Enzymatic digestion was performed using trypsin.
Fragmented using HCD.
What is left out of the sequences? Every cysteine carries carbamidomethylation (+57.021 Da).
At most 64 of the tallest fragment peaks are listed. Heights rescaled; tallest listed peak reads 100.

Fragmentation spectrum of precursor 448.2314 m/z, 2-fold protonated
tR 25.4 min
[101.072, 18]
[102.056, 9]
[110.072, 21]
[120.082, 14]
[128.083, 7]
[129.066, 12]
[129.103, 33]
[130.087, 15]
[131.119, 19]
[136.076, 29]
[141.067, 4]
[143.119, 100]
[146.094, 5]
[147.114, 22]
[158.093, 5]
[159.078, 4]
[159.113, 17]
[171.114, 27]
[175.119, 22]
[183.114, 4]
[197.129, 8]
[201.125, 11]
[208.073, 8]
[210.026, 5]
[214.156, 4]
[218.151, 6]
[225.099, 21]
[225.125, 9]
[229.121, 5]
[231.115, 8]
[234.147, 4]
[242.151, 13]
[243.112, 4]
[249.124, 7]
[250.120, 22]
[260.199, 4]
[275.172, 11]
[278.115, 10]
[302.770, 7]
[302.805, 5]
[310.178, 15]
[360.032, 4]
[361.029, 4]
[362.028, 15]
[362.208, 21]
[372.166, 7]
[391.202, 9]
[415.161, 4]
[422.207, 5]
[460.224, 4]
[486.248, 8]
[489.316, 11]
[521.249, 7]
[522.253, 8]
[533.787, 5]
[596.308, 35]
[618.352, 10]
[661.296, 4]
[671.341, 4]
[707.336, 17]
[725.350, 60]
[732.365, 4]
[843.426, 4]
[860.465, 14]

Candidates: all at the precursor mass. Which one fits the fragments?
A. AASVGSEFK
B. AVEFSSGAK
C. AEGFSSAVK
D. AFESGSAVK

Answer: B
The number of matched b and y ions is 1 for A, 8 for B, 1 for C and 1 for D.

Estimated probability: 0.99
Peak assignments: 147.114: y1+ | 218.151: y2+ | 275.172: y3+ | 362.208: y4+ | 225.125: y5++ | 596.308: y6+ | 725.350: y7+ | 171.114: b2+ | 129.103: y1-H2O+ | 130.087: y1-NH3+ | 201.125: y2-NH3+ | 707.336: y7-H2O+ | 143.119: a2+ | 101.072: int GA-CO | 129.066: int GA | 229.121: int VE | 102.056: imm(E) | 120.082: imm(F)